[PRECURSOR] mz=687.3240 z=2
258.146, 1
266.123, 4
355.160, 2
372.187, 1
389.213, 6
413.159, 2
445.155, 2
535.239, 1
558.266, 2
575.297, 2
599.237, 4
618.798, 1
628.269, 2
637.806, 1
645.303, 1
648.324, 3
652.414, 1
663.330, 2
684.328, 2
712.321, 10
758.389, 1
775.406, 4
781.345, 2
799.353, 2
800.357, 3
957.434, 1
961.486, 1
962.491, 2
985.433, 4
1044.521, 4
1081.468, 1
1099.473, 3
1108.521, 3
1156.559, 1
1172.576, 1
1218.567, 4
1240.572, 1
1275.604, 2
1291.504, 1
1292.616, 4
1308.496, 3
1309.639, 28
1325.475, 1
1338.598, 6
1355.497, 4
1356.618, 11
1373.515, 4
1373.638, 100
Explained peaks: 389.213 y3 +NQK, 575.297 y4 +W, 775.406 y6 +LS, 961.486 y7 +W, 1108.521 y8 +M(ox), 618.798 y9²⁺ +Q, 266.123 b2 +HQ, 413.159 b3 +M(ox), 599.237 b4 +W, 712.321 b5 +L, 799.353 b6 +S, 985.433 b7 +W, 1099.473 b8 +N, 258.146 y2-NH3, 372.187 y3-NH3, 558.266 y4-NH3, 645.303 y5-NH3, 1044.521 y8-CH4SO, 1172.576 y9-CH4SO, 1218.567 y9-H2O, 535.239 b4-CH4SO, 648.324 b5-CH4SO, 781.345 b6-H2O, 1081.468 b8-H2O, 684.328 a5, 957.434 a7, 1373.638 precursor
Possible peptides:
1) HQM(ox)WLSWNQK (99%)
Modified residues: oxidation on M3; Chemical formula: C62H88N18O16S; Precursor error: -0.9 ppm; Backbone bonds with an ion: 8 of 9; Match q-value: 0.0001; Protein: Perilipin-3 (Plin3, Q9DBG5); Precursor neutral mass: 1372.633 Da

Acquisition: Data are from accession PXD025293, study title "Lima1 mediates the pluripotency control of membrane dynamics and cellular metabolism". Sample organism: Mus musculus. Sample details: treatment: proximity-dependent biotinylation of Lima1 interactors; extract: anti-biotin antibody enrichment of biotinylated peptides. The proteins were cleaved with trypsin. Mass spectrometer used: timsTOF Pro. Charge deconvolution was applied to those fragments whose charge was readable.